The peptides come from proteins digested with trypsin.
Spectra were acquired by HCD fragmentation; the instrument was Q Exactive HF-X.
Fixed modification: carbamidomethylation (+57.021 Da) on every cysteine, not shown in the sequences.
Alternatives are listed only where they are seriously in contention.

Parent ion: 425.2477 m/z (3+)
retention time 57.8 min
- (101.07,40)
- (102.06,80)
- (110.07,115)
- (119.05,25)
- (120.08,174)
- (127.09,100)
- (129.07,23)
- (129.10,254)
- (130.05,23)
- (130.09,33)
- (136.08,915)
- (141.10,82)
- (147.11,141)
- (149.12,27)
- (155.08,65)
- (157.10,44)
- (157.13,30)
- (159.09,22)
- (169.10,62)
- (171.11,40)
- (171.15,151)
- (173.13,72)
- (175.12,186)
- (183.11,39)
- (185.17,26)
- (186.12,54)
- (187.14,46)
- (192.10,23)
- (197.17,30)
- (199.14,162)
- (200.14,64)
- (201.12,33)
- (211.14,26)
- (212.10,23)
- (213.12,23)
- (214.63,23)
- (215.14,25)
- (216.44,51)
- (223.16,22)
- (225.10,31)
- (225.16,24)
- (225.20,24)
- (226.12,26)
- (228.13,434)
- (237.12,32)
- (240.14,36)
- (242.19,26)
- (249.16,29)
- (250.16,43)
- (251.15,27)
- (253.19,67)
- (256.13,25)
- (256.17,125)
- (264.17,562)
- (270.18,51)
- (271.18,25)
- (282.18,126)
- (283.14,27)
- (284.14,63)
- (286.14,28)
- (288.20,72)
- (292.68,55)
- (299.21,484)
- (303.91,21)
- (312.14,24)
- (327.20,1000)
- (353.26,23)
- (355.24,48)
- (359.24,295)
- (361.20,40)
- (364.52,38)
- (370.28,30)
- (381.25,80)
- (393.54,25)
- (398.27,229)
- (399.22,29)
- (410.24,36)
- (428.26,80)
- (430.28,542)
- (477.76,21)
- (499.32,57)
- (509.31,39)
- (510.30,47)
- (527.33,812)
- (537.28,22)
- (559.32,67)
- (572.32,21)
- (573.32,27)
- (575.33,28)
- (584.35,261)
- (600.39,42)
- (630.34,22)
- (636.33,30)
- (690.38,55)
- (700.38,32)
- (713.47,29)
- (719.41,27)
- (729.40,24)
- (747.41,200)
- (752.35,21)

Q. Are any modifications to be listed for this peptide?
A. No, none.

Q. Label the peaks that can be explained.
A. 102.06 [imm E], 127.09 [int(GP-CO)], 129.10 [int(GV-CO)], 136.08 [imm Y], 141.10 [b3-H2O++], 155.08 [int(GP)], 157.10 [int(GV)], 169.10 [int(PA)], 171.11 [int(LG)], 175.12 [y1+], 225.16 [b2-NH3+], 226.12 [int(GPA)], 240.14 [int(PAA)], 242.19 [b2+], 256.17 [int(AAI)], 264.17 [y5++], 270.18 [int(LGV)], 271.18 [y2-NH3+], 282.18 [b3-NH3+], 286.14 [int(GVE)], 288.20 [y2+], 292.68 [y6++], 299.21 [b3+], 359.24 [y3+], 370.28 [a4+], 381.25 [b4-NH3+], 398.27 [b4+], 399.22 [int(LGVE)], 430.28 [y4+], 509.31 [b5-H2O+], 510.30 [y5-NH3+], 573.32 [y11++], 584.35 [y6+], 690.38 [b6+], 719.41 [a7+], 729.40 [b7-H2O+], 747.41 [b7+]

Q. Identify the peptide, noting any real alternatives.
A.
1. KLGVEYGPAAIR: very strong

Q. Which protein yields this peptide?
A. Arginase-2, mitochondrial (Arg2, O08691), residues 39 to 50.